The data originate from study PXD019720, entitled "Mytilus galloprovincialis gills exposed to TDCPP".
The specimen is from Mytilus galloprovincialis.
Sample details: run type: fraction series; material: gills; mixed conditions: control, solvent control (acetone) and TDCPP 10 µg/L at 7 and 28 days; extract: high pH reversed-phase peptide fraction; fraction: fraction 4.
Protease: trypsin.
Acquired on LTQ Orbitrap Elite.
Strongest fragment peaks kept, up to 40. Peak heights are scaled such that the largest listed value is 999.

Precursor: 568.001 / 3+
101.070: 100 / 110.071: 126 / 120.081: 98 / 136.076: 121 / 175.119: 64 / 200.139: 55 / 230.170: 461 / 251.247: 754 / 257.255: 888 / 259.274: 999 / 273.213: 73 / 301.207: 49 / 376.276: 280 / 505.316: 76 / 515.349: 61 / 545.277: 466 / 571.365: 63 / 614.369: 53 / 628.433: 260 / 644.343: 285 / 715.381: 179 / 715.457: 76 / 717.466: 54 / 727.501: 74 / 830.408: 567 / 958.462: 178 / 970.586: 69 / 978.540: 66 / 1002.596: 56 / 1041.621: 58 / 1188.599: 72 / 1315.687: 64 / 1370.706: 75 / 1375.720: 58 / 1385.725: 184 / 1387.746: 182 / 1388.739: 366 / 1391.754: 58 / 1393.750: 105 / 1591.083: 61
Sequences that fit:
#1 [+229.1629]-AEDVADQVLRK[+229.1629] | very high, 99%
Formula: C68[13C]8H130N18[15N]2O23
Bonds covered: 7 of 10
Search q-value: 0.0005
Species: Mytilus galloprovincialis
Order not shown by the fragments: E2-D3, V8-R10
Explained peaks: 376.276 = y1, 301.207 = b1, 545.277 = b3, 644.343 = b4, 715.381 = b5, 830.408 = b6, 958.462 = b7, 515.349 = y2-NH3, 628.433 = y3-NH3, 727.501 = y4-NH3, 970.586 = y6-NH3, 1041.621 = y7-NH3, 273.213 = a1, 101.070 = imm Q, 230.170 = whole tag